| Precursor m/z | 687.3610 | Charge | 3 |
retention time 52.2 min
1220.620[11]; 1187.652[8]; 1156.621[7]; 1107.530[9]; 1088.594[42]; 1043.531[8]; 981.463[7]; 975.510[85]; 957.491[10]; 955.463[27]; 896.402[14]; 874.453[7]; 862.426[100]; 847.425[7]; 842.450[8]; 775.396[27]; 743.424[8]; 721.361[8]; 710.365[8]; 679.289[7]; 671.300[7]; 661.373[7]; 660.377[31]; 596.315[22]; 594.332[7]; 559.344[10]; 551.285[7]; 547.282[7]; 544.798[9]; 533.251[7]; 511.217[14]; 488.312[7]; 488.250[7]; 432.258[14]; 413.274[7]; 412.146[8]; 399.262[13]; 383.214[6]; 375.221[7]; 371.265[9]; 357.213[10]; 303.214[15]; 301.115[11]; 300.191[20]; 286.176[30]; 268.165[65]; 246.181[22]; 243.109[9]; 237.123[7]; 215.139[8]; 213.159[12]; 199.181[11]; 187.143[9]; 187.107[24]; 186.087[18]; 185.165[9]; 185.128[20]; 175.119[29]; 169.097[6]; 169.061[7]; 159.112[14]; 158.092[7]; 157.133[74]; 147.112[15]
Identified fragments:
- y1, 147.11
- y2, 246.18
- y3, 375.22
- y4, 488.31
- y5, 559.34
- y10, 1107.53
- y11, 1220.62
- y16++, 874.45
- b2, 185.13
- b18++, 957.49
- y3-H2O, 357.21
- y7-CH4SO, 743.42
- y9-H2O++, 488.25
- y10-CH4SO, 1043.53
- y11-CH4SO, 1156.62
- y16-CH4SO++, 842.45
- a2, 157.13
Best candidate: AIQGENVKLNDAM(+15.99)TALEVK (99%)
Mods: oxidation on M13
Theoretical neutral mass: 2059.0620 Da
Error: -0.4 ppm
Cleavages seen: 9 of 18
Neutral mass: 2059.061 Da
Order taken from the database: A1-I2, G4-K8, N10-T14

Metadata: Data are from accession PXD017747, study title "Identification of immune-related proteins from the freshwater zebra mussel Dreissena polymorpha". organism=Dreissena polymorpha. Proteins were cut into peptides with trypsin. The instrument was Q Exactive HF.